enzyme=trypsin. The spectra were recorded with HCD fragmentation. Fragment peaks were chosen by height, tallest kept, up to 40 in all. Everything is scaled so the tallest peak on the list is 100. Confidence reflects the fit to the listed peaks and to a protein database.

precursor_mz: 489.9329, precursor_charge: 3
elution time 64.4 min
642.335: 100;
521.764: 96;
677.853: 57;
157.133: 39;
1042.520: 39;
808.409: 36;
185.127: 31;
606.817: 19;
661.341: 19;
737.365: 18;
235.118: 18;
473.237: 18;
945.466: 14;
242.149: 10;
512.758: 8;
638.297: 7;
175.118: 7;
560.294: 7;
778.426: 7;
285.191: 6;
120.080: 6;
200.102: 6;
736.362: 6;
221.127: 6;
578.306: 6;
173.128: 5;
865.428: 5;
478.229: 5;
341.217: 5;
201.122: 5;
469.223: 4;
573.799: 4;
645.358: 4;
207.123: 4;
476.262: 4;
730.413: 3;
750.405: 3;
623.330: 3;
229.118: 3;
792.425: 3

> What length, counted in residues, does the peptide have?
Length: 14 residues.

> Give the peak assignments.
- y1 +R, 175.118
- y5, 560.294
- y6 +T, 661.341
- y7 +F, 808.409
- y8 +H, 945.466
- y8++, 473.237
- y9 +P, 1042.520
- y9++, 521.764
- y10++ +L, 578.306
- y11++ +G, 606.817
- y12++ +A, 642.335
- y13++ +A, 677.853
- b2 +LA, 185.127
- y9-H2O++, 512.758
- a2, 157.133
- AAG internal, 200.102
- PH-CO internal, 207.123
- PH internal, 235.118
- AGL internal, 242.149
- imm(F), 120.080

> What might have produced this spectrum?
* LAAGLPHFTAGWAR (confidence 99%)